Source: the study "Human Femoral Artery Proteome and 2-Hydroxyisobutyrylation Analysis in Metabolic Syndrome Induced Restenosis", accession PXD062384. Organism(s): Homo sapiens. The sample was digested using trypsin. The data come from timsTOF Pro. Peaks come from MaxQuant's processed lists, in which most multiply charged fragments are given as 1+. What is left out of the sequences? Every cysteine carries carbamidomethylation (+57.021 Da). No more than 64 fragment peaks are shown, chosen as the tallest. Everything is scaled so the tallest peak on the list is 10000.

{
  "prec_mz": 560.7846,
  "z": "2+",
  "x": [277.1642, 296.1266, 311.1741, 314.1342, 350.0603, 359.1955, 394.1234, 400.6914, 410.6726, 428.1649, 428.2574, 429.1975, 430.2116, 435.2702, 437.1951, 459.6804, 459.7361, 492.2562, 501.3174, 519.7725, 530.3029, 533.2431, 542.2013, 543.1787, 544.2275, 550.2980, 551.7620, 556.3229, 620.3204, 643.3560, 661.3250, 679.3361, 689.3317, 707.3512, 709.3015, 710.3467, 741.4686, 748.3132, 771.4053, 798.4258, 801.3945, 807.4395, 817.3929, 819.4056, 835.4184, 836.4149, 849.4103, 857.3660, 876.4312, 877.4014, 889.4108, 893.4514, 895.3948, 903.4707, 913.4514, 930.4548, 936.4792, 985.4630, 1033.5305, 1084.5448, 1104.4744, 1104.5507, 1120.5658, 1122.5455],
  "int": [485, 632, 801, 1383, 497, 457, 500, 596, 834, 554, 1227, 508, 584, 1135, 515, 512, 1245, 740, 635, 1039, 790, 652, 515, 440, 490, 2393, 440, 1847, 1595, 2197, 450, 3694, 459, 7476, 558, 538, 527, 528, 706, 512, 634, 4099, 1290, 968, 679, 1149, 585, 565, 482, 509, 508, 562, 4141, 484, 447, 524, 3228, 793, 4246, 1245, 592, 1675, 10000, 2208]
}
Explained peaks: 1120.57 [prec]; 1033.53 [y8]; 807.44 [y6]; 679.34 [y5]; 936.48 [y7]; 550.30 [y4]; 314.13 [b3]; 459.74 [y7-18^2+]; 435.27 [y3]; 296.13 [b3-18]; 661.33 [y5-18]
ID: SPEKEDFLR
Posterior probability: 0.99
Modified residues: none | Molecular formula: C49H77N13O17 | Calculated monoisotopic mass: 1119.5560 Da | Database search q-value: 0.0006 | From protein: ADAM DEC1 (ADAMDEC1, O15204) | Protein's organism: Homo sapiens